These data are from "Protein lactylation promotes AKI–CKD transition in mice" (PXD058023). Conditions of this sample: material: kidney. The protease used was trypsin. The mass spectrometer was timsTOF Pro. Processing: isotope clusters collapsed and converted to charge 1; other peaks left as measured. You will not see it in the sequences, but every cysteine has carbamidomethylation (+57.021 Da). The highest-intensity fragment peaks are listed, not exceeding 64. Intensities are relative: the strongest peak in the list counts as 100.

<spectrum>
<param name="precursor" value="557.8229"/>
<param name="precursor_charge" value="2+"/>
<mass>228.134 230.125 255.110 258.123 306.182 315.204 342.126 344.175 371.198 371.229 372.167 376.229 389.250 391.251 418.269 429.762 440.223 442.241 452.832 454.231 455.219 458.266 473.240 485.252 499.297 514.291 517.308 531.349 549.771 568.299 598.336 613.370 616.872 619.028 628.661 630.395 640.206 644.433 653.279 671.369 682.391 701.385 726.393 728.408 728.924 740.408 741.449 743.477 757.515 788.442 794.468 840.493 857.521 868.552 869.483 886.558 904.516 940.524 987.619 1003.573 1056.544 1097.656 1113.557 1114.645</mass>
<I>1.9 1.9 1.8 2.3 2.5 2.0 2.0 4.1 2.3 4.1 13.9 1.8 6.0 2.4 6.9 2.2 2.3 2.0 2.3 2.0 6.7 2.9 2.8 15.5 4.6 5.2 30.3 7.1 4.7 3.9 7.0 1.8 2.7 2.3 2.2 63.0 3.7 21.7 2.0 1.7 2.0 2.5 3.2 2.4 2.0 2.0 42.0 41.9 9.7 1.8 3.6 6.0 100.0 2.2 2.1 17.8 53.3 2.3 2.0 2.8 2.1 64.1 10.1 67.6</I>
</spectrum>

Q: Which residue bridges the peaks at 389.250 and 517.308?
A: The interval measures 128.058 and matches glutamine (Q), residue mass 128.059.

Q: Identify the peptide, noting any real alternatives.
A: AWNLLQK[hydroxyisobutyryl]R
ID confidence: 90%

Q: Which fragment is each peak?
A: y2 +K[hydroxyisobutyryl]R = 389.250, y3 +Q = 517.308, y4 +L = 630.395, y5 +L = 743.477, y6 +N = 857.521, b2 +AW = 258.123, b3 +N = 372.167, b4 +L = 485.252, b5 +L = 598.336, b6 +Q = 726.393, b7 +K[hydroxyisobutyryl] = 940.524, y3-H2O = 499.297, y4-NH3 = 613.370, y6-NH3 = 840.493, a3 = 344.175, int NL = 228.134

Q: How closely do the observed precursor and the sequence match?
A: By calculation the m/z is 557.8220, which means an error of +1.6 ppm.

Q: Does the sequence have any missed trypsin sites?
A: None.

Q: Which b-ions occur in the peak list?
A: b2, b3, b4, b5, b6 and b7.